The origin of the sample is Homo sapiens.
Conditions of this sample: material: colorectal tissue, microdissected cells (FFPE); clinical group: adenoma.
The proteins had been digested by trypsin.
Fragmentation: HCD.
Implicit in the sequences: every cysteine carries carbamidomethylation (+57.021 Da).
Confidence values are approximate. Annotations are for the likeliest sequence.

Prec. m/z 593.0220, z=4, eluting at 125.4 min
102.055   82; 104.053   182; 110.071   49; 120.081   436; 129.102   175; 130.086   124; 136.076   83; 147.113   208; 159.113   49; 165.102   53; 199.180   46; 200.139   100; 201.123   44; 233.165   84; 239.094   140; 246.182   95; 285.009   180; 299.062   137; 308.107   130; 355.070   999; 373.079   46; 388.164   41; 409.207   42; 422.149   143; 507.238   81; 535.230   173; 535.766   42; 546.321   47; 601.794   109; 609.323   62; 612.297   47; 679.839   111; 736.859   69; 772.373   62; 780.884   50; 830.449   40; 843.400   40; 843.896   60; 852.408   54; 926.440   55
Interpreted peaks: 102.055 [imm. E] | 104.053 [imm. M] | 110.071 [imm. H] | 120.081 [imm. F] | 129.102 [y1-H2O] | 130.086 [y1-NH3] | 147.113 [y1] | 246.182 [y2] | 308.107 [b2] | 388.164 [int(CNI)] | 422.149 [b3] | 507.238 [a4] | 535.230 [b4] | 535.766 [y9-NH3^2] | 546.321 [y5] | 601.794 [y10^2] | 679.839 [y12^2] | 736.859 [y13^2] | 830.449 [y7] | 843.400 [y16-H2O^2] | 843.896 [y16-NH3^2] | 852.408 [y16^2]
Sequence: FCNIMGSSNGVDQEHFSNVVK
Match confidence: 99%
Modified residues: only the fixed ones; Elemental formula: C100H153N29O34S2; Explained intensity: 52%; Measured neutral mass: 2368.059 Da; Order taken from the database: F1-C2, G6-S8, G10-V11, D12-E14, H15-F16, S17-V19